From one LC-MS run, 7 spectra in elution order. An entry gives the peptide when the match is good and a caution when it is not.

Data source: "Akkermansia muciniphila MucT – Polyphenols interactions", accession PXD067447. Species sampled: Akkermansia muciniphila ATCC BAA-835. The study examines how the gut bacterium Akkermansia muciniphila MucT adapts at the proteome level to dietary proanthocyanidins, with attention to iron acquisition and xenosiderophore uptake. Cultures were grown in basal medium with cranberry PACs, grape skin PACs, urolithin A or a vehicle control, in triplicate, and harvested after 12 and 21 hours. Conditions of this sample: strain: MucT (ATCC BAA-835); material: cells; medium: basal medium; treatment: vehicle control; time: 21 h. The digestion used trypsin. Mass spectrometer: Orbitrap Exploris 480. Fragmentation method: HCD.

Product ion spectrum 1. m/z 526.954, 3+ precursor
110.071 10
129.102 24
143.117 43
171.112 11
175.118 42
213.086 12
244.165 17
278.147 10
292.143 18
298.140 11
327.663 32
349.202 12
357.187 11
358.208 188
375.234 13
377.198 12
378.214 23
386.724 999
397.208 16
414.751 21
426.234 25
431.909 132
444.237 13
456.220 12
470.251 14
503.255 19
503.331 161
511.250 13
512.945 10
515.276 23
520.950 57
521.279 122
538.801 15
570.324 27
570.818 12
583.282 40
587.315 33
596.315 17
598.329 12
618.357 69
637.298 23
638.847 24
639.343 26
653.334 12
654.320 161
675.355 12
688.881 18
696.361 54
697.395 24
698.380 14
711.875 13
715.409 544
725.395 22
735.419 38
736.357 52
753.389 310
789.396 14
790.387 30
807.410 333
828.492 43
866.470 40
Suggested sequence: GIDHIRDLRDNVR
Probability: 0.99
Lower-ranked matches: none
Modified residues: none
Theoretical neutral mass: 1577.8386 Da
Matched intensity: 49%
Backbone bonds with an ion: 8 of 12
Observed mass: 1577.840 Da
Annotation: 175.12 y1, 503.26 y4, 386.72 y6++, 444.24 y7++, 431.91 y10+++, 470.25 y11+++, 171.11 b2, 807.41 b7, 538.80 b9++, 596.32 b10++, 653.33 b11++, 378.21 y6-NH3++, 638.85 y10-NH3++, 696.36 y11-NH3++, 675.36 b6-NH3, 789.40 b7-H2O, 790.39 b7-NH3, 587.32 b10-H2O++, 143.12 a2, 520.95 precursor-H2O+++, 521.28 precursor-NH3+++, 110.07 imm H, 639.34 y10-NH3++ 13C
Another precursor seems to contribute: KNNPEAVIPDSRLK (3+, m/z 527.63): 357.19 b3, 503.33 y4, 583.28 b5, 618.36 y5, 654.32 b6, 715.41 y6, 753.39 b7, 828.49 y7, 866.47 b8

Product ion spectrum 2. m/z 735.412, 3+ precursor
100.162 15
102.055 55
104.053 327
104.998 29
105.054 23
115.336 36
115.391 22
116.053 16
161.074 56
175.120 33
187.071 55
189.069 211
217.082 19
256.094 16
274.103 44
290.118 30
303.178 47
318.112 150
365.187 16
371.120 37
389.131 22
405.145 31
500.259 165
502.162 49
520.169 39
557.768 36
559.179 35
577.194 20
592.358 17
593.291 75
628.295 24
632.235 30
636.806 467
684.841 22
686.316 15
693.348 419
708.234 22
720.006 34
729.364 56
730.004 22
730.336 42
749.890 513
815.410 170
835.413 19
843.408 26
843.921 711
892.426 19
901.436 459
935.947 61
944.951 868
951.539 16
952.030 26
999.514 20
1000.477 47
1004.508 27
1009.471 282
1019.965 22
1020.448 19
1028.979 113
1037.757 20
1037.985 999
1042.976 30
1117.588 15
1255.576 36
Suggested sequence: VGRYKINQKLGLDTSLDQR
Probability: 0.60
Lower-ranked matches: anything else (prob. 0.40)
Observed mass: 2203.214 Da
Annotation: 175.12 y1, 303.18 y2, 1004.51 y9, 1117.59 y10, 592.36 b10-NH3++
Another precursor seems to contribute: MGESDGMLISADRNPNTNGAR (3+, m/z 736.00): 189.07 b2, 318.11 b3, 405.15 b4, 520.17 b5, 577.19 b6, 708.23 b7, 729.36 y7, 843.41 y8, 999.51 y9

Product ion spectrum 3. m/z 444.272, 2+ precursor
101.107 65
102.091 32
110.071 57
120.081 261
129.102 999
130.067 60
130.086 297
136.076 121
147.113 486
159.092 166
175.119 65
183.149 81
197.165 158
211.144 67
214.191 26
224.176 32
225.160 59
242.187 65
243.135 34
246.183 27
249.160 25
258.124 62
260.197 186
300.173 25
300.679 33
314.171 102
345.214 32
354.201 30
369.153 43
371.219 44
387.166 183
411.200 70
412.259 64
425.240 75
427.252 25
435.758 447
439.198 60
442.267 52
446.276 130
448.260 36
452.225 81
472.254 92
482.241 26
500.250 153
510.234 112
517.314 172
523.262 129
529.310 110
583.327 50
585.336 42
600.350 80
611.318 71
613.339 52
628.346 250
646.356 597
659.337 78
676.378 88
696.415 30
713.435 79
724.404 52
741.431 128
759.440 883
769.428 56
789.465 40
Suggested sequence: KLEAWLK
Probability: 0.99
Lower-ranked matches: none
Modified residues: none
Theoretical neutral mass: 886.5276 Da
Matched intensity: 73%
Backbone bonds with an ion: 6 of 6
Observed mass: 886.529 Da
Annotation: 147.11 y1, 260.20 y2, 446.28 y3, 517.31 y4, 646.36 y5, 759.44 y6, 242.19 b2, 442.27 b4, 628.35 b5, 741.43 b6, 371.22 b6++, 129.10 y1-H2O, 130.09 y1-NH3, 224.18 b2-H2O, 225.16 b2-NH3, 354.20 b3-NH3, 425.24 b4-NH3, 611.32 b5-NH3, 724.40 b6-NH3, 101.11 a1, 214.19 a2, 600.35 a5, 713.44 a6, 435.76 precursor-NH3++, 243.14 internal-LE, 258.12 internal-AW, 300.17 internal-WL, 314.17 internal-LEA, 369.15 internal-EAW-H2O, 387.17 internal-EAW, 500.25 internal-LEAW, 159.09 imm W

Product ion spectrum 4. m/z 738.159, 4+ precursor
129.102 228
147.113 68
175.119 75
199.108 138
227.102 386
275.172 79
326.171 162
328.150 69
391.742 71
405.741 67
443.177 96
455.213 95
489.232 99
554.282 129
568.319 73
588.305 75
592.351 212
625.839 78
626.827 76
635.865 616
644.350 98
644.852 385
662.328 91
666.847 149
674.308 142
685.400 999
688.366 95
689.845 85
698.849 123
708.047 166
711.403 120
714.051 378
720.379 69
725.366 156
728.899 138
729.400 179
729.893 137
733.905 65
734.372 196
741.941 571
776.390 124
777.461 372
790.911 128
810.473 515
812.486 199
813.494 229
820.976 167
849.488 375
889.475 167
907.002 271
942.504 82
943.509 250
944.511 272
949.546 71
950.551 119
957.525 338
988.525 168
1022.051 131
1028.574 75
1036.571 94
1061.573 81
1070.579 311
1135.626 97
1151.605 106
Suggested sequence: KKPVEEVPETDGSAIVSGTEAAVKPVRR
Probability: 0.99
Lower-ranked matches: none
Modified residues: none
Theoretical neutral mass: 2948.5931 Da
Matched intensity: 65%
Backbone bonds with an ion: 14 of 27
Observed mass: 2948.607 Da
Annotation: 175.12 y1, 592.35 y11++, 635.87 y12++, 685.40 y13++, 741.94 y14++, 777.46 y15++, 820.98 y16++, 849.49 y17++, 907.00 y18++, 957.53 y19++, 1022.05 y20++, 1070.58 y21++, 714.05 y21+++, 129.10 b2++, 711.40 b6, 810.47 b7, 405.74 b7++, 1036.57 b9, 626.83 b11++, 698.85 b13++, 734.37 b14++, 790.91 b15++, 1061.57 y21-H2O++, 689.85 b13-H2O++, 725.37 b14-H2O++, 733.91 precursor-NH3++++, 199.11 internal-PE-CO, 227.10 internal-PE, 326.17 internal-PVE, 328.15 internal-PET, 443.18 internal-PETD, 455.21 internal-PVEE, 554.28 internal-PVEEV

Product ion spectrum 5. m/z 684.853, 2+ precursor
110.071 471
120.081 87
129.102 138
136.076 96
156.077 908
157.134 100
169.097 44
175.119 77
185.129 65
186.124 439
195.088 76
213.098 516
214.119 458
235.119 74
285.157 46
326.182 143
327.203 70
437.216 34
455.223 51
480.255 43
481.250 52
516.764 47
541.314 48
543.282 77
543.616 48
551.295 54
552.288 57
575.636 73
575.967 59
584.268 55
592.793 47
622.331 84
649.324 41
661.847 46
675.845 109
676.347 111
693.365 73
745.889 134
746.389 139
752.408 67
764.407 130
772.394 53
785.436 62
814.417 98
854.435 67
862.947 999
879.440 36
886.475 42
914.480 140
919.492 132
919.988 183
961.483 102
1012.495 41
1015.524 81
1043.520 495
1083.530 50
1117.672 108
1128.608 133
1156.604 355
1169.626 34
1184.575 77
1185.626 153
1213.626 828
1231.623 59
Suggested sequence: ALAERIMEELGH
Probability: 0.99
Lower-ranked matches: none
Modified residues: none
Theoretical neutral mass: 1367.6867 Da
Matched intensity: 52%
Backbone bonds with an ion: 7 of 11
Observed mass: 1367.691 Da
Annotation: 156.08 y1, 213.10 y2, 326.18 y3, 455.22 y4, 584.27 y5, 1184.58 y10, 592.79 y10++, 185.13 b2, 541.31 b5, 785.44 b7, 914.48 b8, 1043.52 b9, 1156.60 b10, 1213.63 b11, 195.09 y2-H2O, 437.22 y4-H2O, 157.13 a2, 1015.52 a9, 1128.61 a10, 1185.63 a11, 675.85 precursor-H2O++, 110.07 imm H, 676.35 precursor-H2O++ 13C

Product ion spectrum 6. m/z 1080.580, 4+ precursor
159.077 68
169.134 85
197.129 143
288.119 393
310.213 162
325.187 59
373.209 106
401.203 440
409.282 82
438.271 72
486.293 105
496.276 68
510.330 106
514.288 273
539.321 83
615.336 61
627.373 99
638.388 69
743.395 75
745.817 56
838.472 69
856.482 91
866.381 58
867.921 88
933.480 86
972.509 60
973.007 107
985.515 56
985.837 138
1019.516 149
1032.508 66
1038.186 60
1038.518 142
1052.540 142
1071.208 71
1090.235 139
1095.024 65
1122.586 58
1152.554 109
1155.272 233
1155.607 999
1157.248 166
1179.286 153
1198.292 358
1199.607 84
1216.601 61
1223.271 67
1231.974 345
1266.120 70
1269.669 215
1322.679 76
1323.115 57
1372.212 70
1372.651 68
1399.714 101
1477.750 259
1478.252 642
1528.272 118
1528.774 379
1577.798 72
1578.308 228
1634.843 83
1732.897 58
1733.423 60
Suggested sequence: TGEIILTGAPVIVTPDVIVKNPNKDAFIRVYSNGNMYGSR
Probability: 0.90
Lower-ranked matches: none
Modified residues: none
Theoretical neutral mass: 4318.2784 Da
Matched intensity: 45%
Backbone bonds with an ion: 11 of 39
Observed mass: 4318.291 Da
Annotation: 867.92 y15++, 1095.02 y19++, 1477.75 y26++, 985.52 y26+++, 1528.27 y27++, 1577.80 y28++, 1155.27 y31+++, 159.08 b2, 288.12 b3, 401.20 b4, 514.29 b5, 627.37 b6, 856.48 b9, 496.28 b5-H2O, 838.47 b9-H2O, 373.21 a4, 486.29 a5, 310.21 internal-PVI, 325.19 internal-GAPV, 409.28 internal-PVIV, 510.33 internal-PVIVT, 1478.25 y26++ 13C, 1528.77 y27++ 13C, 1578.31 y28++ 13C

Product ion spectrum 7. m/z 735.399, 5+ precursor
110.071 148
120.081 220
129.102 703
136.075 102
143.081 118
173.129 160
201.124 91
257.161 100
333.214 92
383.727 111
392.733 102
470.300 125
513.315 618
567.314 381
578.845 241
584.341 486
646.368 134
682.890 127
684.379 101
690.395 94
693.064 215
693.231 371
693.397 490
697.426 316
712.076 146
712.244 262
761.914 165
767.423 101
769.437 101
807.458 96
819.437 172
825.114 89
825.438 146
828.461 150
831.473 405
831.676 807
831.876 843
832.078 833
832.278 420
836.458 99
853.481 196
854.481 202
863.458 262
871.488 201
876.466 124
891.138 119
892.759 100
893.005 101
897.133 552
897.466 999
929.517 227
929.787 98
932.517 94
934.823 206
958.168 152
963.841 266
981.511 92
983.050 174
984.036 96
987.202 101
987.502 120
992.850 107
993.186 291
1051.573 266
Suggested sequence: KDLLNISSLTDEEIHTLLDSAGPMKELFTKSVK
Probability: 0.90
Lower-ranked matches: none
Modified residues: none
Theoretical neutral mass: 3671.9332 Da
Matched intensity: 46%
Backbone bonds with an ion: 15 of 32
Observed mass: 3671.959 Da
Annotation: 333.21 y3, 682.89 y12++, 761.91 y14++, 819.44 y15++, 932.52 y17++, 983.05 y18++, 1051.57 y19++, 825.11 y22+++, 863.46 y23+++, 897.13 y24+++, 934.82 y25+++, 963.84 y26+++, 992.85 y27+++, 470.30 b4, 584.34 b5, 697.43 b6, 392.73 b7++, 871.49 b8, 129.10 y1-H2O, 567.31 b5-NH3, 767.42 b7-NH3, 383.73 b7-H2O++, 853.48 b8-H2O, 110.07 imm H, 120.08 imm F, 854.48 b8-H2O 13C, 897.47 y24+++ 13C, 993.19 y27+++ 13C